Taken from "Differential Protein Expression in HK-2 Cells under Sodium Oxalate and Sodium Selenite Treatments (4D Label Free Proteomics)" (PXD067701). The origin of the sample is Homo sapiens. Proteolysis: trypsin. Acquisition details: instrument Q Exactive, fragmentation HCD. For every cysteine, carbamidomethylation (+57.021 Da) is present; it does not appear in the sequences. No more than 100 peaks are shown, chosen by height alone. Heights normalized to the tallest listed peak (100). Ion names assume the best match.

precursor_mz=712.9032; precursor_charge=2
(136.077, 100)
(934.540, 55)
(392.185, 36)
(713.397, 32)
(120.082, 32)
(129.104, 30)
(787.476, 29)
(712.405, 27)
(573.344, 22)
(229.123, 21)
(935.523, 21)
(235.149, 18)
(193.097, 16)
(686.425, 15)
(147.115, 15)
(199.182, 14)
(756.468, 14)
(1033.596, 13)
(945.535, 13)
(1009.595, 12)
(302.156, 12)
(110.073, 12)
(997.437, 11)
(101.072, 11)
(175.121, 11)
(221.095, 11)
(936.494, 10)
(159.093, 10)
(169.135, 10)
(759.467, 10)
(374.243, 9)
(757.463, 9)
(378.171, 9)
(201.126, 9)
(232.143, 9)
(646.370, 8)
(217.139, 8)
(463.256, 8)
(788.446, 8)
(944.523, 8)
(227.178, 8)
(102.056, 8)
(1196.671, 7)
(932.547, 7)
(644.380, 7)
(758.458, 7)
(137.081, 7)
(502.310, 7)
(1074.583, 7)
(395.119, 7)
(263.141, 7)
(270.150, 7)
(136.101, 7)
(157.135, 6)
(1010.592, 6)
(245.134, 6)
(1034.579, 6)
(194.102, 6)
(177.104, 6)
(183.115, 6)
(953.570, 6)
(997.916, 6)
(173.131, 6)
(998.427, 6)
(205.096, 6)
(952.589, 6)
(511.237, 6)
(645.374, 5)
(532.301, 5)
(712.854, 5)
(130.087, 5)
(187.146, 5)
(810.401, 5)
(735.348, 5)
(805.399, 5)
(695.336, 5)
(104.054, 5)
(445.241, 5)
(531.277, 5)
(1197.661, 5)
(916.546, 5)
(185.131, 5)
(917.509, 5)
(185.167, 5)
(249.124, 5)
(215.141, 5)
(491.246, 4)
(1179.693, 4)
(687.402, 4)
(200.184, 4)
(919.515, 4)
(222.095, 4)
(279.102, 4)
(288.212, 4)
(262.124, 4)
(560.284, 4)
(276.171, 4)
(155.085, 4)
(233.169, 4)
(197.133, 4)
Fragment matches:
immonium Q 101.07
immonium F 120.08
y1-H2O 129.10
y1-NH3 130.09
immonium Y 136.08
immonium Y isotope 137.08
y1 147.12
a2 201.13
b2 229.12
y3 374.24
internal-DYV 378.17
b3 392.19
a4 463.26
b4 491.25
y4 502.31
y5 573.34
y6 686.43
y7 787.48
y8-H2O 916.55
y8-NH3 917.51
y8 934.54
y9 1033.60
y10 1196.67
Possible identities:
- LDYVFTLAQNLK, 0.99
Theoretical neutral mass: 1423.7711 Da
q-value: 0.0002
Termini: one end was not made by the enzyme
Order taken from the database: L1-D2, N10-L11